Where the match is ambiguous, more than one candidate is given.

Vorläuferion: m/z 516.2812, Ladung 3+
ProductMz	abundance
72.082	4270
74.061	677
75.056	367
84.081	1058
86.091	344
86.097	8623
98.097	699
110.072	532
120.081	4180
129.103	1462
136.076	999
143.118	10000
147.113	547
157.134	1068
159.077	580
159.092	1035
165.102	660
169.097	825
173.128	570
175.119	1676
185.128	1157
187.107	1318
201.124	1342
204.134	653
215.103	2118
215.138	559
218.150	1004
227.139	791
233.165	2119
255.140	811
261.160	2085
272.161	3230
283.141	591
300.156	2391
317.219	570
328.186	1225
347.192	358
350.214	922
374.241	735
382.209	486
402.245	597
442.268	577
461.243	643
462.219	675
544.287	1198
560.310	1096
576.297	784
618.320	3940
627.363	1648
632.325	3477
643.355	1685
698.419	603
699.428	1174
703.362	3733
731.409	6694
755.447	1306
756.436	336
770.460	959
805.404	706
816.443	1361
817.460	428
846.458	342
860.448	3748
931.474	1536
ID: KGTWAVVTGASDGLGK (99%)
Precursor mass error: +4.3 ppm
Bond coverage: 8 of 15
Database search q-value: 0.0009
Species: Sordaria macrospora
Peak labels: 72.082 -> immonium V; 74.061 -> y1^2; 84.081 -> immonium K-NH3; 86.097 -> immonium L/I; 129.103 -> y1-H2O; 147.113 -> y1; 159.092 -> immonium W; 169.097 -> b2-NH3; 187.107 -> y2-NH3; 204.134 -> y2; 317.219 -> y3; 374.241 -> y4; 544.287 -> b5; 576.297 -> y6; 643.355 -> b6; 805.404 -> y9

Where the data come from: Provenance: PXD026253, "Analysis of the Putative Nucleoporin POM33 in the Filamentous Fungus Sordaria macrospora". The sample was prepared from Sordaria macrospora. Experimental condition: material: mycelium; medium: biomalt maize medium (BMM), liquid; time: 3 days growth; extract: anti-TagRFP-T pulldown, in-gel tryptic digest. Proteins were subjected to digestion with trypsin. Mass spectrometer used: Q Exactive HF. Fragment m/z values are singly charged equivalents where a charge could be assigned, and as recorded otherwise.